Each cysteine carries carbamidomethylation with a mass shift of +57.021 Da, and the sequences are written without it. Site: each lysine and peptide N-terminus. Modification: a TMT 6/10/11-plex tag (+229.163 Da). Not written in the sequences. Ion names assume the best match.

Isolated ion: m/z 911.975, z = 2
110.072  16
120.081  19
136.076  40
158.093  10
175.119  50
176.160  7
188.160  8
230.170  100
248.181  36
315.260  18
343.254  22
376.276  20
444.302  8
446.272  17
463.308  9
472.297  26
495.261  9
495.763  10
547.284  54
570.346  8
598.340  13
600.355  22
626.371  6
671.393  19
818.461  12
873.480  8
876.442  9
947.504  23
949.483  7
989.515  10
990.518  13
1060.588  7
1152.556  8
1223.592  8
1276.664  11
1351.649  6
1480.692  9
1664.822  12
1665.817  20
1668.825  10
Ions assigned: 175.12 y1, 547.28 y5, 876.44 y8, 1152.56 y10, 1223.59 y11, 1351.65 y12, 1480.69 y13, 343.25 b1, 472.30 b2, 600.36 b3, 671.39 b4, 818.46 b5, 947.50 b6, 1060.59 b7, 1276.66 b9, 158.09 y1-NH3, 315.26 a1, 444.30 a2, 120.08 imm. F, 230.17 intact tag
Peptide: LEQAFELTDATAER
Certainty: very strong, 99%
Modifications: only the fixed ones; Intensity explained: 61%; Bonds covered: 9 of 13; Species: Synechococcus elongatus

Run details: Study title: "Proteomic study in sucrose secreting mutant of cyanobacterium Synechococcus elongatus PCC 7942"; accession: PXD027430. Taxonomy: Synechococcus elongatus PCC 7942 = FACHB-805. The digestion used trypsin. Note that the instrument was Q Exactive HF.